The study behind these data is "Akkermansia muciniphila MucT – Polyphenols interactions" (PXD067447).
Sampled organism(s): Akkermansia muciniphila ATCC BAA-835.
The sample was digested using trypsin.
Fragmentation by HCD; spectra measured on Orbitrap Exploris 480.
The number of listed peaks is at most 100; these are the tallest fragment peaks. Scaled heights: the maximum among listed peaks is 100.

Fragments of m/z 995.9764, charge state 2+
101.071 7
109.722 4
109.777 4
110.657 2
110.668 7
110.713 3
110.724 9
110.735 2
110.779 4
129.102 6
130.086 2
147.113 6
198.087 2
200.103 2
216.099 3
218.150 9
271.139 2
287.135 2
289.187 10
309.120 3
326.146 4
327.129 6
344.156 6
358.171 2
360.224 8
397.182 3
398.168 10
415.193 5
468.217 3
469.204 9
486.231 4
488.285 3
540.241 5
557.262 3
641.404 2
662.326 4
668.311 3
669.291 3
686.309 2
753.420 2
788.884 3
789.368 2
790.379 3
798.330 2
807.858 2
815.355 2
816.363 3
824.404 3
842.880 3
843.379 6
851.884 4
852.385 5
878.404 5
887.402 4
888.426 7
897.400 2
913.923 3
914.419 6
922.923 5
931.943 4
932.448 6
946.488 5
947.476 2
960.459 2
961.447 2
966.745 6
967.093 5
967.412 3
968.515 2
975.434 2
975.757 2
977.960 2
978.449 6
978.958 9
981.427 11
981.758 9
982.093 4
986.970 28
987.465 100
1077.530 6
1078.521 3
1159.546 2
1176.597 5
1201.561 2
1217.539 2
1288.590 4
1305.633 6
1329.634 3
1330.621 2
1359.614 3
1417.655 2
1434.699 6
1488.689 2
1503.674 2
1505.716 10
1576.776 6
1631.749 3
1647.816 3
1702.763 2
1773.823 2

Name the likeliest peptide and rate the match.
QSQAAAEEVMRQC[+71.0371]QAAAK (fairly high, 90%)

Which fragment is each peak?
a1 101.071
y1-H2O 129.102
y1-NH3 130.086
y1 147.113
b2-H2O 198.087
QA internal 200.103
b2 216.099
y2 218.150
QAA internal 271.139
SQA internal 287.135
y3 289.187
b3-H2O 326.146
b3-NH3 327.129
b3 344.156
SQAA internal 358.171
y4 360.224
b4-H2O 397.182
b4-NH3 398.168
b4 415.193
b5-H2O 468.217
b5-NH3 469.204
b5 486.231
y5 488.285
b6-NH3 540.241
b6 557.262
y6 662.326
b7-H2O 668.311
b7-NH3 669.291
b7 686.309
y14(2+) 788.884
y7 790.379
b8-NH3 798.330
b14-NH3(2+) 807.858
b8 815.355
b14(2+) 816.363
y15(2+) 824.404
b15-H2O(2+) 842.880
b15-NH3(2+) 843.379
b15(2+) 851.884
b15(2+) 13C 852.385
b16-H2O(2+) 878.404
b16(2+) 887.402
y16(2+) 888.426
b9-NH3 897.400
b17-H2O(2+) 913.923
b9 914.419
b17(2+) 922.923
y17(2+) 931.943
y17(2+) 13C 932.448
y8 946.488
parent-H2O(2+) 986.970
parent-NH3(2+) 987.465
y9 1077.530
y10 1176.597
b11 1201.561
y11 1305.633
b12 1329.634
y12-NH3 1417.655
y12 1434.699
y13-NH3 1488.689
b13 1503.674
y13 1505.716
y14 1576.776
b14 1631.749
y15 1647.816
b15 1702.763
b16 1773.823

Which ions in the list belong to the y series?
y1, y2, y3, y4, y5, y6, y7, y8, y9, y10, y11, y12, y13, y14, y15, y16 and y17.

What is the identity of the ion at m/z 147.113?
m/z 147.113 = y1; the last residue (K), charge 1+.

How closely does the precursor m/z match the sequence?
A theoretical m/z of 995.9753 puts the error at +1.1 ppm.

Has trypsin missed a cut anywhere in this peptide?
The sequence shows 1: after R11.